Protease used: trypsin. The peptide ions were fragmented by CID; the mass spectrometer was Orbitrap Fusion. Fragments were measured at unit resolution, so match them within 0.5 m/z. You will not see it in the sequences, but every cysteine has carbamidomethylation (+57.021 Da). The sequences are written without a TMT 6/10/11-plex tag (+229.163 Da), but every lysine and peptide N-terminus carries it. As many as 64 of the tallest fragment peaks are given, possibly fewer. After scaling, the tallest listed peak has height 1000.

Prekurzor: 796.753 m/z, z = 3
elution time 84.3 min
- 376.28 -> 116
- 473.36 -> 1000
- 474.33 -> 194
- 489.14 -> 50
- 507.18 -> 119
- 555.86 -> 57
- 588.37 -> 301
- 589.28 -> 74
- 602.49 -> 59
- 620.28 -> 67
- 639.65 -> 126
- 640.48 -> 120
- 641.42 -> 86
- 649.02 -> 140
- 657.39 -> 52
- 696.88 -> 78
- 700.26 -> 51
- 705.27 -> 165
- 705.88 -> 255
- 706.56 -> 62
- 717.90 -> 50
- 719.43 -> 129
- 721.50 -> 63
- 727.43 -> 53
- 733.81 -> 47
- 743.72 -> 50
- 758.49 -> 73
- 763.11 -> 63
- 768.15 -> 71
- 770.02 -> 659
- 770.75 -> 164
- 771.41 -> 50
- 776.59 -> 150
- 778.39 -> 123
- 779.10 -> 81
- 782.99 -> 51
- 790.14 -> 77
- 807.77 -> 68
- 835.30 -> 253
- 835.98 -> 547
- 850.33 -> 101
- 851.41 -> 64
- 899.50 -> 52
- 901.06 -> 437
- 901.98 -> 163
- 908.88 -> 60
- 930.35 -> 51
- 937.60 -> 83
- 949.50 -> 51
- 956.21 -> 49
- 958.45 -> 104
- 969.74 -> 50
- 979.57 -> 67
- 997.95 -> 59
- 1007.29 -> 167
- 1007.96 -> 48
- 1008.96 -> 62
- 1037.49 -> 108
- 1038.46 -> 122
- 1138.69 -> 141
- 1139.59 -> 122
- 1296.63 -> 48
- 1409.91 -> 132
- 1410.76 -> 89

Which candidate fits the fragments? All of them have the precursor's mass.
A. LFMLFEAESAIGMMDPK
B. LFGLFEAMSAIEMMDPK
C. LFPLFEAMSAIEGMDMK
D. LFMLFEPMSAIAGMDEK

B, sequence LFGLFEAMSAIEMMDPK.

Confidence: 0.99
Interpreted peaks:
  473.36 y2+
  770.02 b12++
  901.06 b14++
  588.37 y3+
  705.88 b11++
  835.30 b13++
  474.33 y2+ iso1
  1007.29 b16++
  1138.69 b8+
  649.02 b10++
  1409.91 b11+
  719.43 y4+
  1139.59 b8+ iso1
  376.28 y1+
  958.45 b15++
  850.33 y5+
  1410.76 b11+ iso1
  589.28 y3+ iso1
  851.41 y5+ iso1
  949.50 b15-H2O++
  717.90 y11-H2O++
  1296.63 b10+